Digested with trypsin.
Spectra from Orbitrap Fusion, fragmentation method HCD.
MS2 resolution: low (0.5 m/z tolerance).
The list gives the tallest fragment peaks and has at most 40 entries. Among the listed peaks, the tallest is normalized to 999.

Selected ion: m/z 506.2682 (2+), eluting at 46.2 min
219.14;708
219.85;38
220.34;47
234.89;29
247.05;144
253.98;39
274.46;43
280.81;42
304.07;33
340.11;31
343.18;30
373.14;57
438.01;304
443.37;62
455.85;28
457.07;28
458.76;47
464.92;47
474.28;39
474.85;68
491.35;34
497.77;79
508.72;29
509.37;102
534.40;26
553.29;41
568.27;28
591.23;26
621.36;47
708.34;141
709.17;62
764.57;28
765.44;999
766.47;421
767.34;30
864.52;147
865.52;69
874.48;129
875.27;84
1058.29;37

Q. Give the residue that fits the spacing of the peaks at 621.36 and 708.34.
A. The separation is 86.98, consistent with serine (S) at residue mass 87.03.

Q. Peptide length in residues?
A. It has 9 residues.

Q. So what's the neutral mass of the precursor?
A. Taking the proton mass 1.00728 off the m/z and then multiplying by 2 gives 1010.522 Da.

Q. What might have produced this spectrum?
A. M[+15.9949]VGSISFVR
Estimated confidence: 99%

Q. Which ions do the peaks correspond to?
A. 765.44 (y7), 219.14 (a2), 766.47 (y7 iso1), 864.52 (y8), 247.05 (b2), 708.34 (y6), 865.52 (y8 iso1), 709.17 (y6 iso1), 373.14 (b4-H2O), 621.36 (y5), 491.35 (y4-NH3), 304.07 (b3), 591.23 (b6)

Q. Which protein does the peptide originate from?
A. Phosphatidylserine decarboxylase proenzyme 3 (PSD3, A4GNA8), residues 558 to 566; number of other genes with the same peptide: 2.

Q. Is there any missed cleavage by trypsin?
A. Zero missed sites.